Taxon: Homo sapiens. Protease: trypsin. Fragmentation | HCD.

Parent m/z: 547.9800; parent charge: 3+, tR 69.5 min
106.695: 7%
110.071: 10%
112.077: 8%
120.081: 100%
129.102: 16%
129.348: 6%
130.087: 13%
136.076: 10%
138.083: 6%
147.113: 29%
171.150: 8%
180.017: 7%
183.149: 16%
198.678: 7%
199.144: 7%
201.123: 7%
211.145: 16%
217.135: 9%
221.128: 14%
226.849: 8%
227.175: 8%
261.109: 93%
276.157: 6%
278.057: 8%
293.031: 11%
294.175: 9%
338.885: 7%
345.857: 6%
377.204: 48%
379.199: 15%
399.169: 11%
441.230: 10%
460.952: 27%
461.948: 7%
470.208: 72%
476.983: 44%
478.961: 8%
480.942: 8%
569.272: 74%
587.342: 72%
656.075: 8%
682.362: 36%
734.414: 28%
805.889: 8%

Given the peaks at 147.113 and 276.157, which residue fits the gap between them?
The spacing comes out at 129.044. That corresponds to glutamate (E), residue mass 129.043.

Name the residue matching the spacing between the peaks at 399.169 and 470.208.
Here the gap is 71.039, a match for alanine (A) with its residue mass of 71.037.

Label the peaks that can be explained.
{"147.11": "y1 +K", "276.16": "y2 +E", "377.20": "y3 +T", "587.34": "y5 +PI", "294.18": "y5^2", "734.41": "y6 +F", "399.17": "b3 +(ac)-PVC(cam)", "470.21": "b4 +A", "569.27": "b5 +V", "682.36": "b6 +L", "129.10": "y1-H2O", "130.09": "y1-NH3", "221.13": "b2-H2O", "112.08": "a1", "211.15": "a2", "227.18": "internal LL", "120.08": "F immonium"}

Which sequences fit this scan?
(ac)-PVC(cam)AVLLLFPITEK
Assignment confidence: 99%
Other possibilities: -

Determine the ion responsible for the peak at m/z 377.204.
The peak at m/z 377.204 is y3: the last 3 residues (TEK), charge 1+.